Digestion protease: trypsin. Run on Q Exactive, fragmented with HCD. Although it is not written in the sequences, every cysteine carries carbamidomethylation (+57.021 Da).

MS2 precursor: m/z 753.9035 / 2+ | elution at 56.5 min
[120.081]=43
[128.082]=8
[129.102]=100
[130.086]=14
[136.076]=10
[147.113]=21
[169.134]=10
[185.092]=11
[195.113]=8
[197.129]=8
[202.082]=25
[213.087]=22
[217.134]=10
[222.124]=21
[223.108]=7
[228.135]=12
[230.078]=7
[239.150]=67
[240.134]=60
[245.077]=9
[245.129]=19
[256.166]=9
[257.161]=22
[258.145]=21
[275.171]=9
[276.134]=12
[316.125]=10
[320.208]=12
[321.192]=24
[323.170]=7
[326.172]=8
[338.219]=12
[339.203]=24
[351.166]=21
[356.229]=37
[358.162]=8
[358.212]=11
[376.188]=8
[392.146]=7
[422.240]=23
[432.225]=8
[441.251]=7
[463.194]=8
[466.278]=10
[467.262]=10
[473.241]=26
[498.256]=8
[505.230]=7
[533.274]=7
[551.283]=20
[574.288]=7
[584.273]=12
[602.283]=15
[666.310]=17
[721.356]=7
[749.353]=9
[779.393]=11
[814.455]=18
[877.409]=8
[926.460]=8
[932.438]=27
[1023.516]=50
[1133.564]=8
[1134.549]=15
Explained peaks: 147.113 is y1 | 275.171 is y2 | 422.240 is y3 | 551.283 is y4 | 666.310 is y5 | 779.393 is y6 | 926.460 is y7 | 1023.516 is y8 | 257.161 is b2 | 356.229 is b3 | 129.102 is y1-H2O | 130.086 is y1-NH3 | 258.145 is y2-NH3 | 533.274 is y4-H2O | 1133.564 is y9-H2O | 1134.549 is y9-NH3 | 239.150 is b2-H2O | 240.134 is b2-NH3 | 338.219 is b3-H2O | 339.203 is b3-NH3 | 466.278 is b4-H2O | 467.262 is b4-NH3 | 217.134 is int. PF-CO | 228.135 is int. VQ | 245.077 is int. DE | 245.129 is int. PF | 276.134 is int. FQ | 358.162 is int. LDE | 358.212 is int. PFL | 376.188 is int. FLD | 392.146 is int. DEF | 473.241 is int. PFLD | 505.230 is int. FLDE | 602.283 is int. PFLDE | 749.353 is int. PFLDEF | 120.081 is F immonium
Match: QKVQPFLDEFQK (prob. 0.99)
Modified residues: none
Explained intensity: 69%
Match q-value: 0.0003
Observed mass: 1505.792 Da
Order taken from the database: Q1-K2